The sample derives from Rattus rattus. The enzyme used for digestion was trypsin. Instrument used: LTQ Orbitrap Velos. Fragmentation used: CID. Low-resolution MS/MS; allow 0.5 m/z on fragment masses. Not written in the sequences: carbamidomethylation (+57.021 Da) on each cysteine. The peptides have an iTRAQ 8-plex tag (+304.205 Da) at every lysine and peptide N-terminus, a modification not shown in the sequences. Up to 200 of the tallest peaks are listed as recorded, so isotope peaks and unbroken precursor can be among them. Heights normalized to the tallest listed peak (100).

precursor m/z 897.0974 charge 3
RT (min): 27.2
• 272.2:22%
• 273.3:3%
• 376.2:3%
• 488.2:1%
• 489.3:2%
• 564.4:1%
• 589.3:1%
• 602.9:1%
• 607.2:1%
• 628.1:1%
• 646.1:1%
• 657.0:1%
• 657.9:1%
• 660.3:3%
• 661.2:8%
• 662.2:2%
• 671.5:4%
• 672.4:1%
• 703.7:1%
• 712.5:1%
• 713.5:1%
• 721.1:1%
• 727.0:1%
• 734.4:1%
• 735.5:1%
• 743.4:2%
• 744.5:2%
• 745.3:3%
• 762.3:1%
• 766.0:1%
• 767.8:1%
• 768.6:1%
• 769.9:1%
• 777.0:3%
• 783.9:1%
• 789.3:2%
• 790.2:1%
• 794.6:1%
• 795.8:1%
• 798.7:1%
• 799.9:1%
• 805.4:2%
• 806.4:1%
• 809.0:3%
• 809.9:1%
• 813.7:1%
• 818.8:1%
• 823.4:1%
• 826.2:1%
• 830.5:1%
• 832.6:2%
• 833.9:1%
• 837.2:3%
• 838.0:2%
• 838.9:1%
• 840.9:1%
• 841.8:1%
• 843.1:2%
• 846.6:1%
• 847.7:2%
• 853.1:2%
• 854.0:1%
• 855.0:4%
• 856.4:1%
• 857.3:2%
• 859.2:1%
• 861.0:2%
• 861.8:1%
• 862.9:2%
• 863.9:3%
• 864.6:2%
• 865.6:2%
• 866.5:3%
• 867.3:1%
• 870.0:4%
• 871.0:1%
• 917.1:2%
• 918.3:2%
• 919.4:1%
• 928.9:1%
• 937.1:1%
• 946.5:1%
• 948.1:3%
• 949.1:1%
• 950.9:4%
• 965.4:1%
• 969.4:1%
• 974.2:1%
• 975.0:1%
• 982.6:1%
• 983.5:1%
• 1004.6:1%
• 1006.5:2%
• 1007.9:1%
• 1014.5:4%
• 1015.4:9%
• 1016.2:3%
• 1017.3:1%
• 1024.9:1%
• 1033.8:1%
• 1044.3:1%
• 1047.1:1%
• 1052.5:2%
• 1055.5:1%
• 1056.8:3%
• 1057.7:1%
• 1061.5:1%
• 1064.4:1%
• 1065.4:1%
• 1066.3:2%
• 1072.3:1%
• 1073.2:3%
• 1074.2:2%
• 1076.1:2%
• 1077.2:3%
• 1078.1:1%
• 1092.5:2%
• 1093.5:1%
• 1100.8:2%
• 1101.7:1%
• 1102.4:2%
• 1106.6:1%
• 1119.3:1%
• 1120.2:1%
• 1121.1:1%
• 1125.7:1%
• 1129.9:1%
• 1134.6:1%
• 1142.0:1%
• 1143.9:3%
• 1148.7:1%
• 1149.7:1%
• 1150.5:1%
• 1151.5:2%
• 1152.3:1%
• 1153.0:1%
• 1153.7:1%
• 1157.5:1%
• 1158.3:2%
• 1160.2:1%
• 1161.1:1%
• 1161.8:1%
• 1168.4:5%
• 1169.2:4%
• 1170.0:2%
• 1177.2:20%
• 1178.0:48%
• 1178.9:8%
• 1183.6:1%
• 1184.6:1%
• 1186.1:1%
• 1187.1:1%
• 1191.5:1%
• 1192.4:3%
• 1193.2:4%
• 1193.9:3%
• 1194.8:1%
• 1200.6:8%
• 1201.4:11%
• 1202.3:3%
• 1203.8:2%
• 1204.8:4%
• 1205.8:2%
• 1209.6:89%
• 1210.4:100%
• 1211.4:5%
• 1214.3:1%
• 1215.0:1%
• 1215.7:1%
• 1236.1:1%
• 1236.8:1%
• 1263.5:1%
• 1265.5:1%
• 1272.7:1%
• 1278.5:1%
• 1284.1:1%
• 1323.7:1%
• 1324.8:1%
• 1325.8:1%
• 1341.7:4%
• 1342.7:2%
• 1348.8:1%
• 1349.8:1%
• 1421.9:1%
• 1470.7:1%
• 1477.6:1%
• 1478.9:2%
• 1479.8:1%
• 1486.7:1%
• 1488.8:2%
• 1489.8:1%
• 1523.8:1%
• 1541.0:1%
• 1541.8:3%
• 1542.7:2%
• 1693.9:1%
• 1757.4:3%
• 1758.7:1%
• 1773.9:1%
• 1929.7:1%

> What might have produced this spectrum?
ALGDTDAQQHM(ox)QGVQETATDPR [99%]

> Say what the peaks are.
- y2, 272.2
- y6, 660.3
- y11, 1201.4
- b1, 376.2
- b2, 489.3
- b4, 661.2
- b9, 1204.8
- b10, 1341.7
- b12(2+), 809.0
- b15(2+), 950.9
- b20(2+), 1209.6
- b20-H2O(2+), 1200.6
- b16(2+) or y18(2+), 1015.4
- b4 M+1, 662.2
- y11 M+1, 1202.3
- b9 M+1, 1205.8
- b10 M+1, 1342.7

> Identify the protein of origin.
Hyccin PI4KA lipid kinase complex subunit 1 (Hycc1, A0A0G2K3C7, Rattus norvegicus), residues 368 to 389.

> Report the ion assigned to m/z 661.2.
Ion: b4. m/z: 661.2. Corresponds to the first 4 residues (ALGD), charge 1+.

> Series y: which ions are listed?
y2, y6 and y11.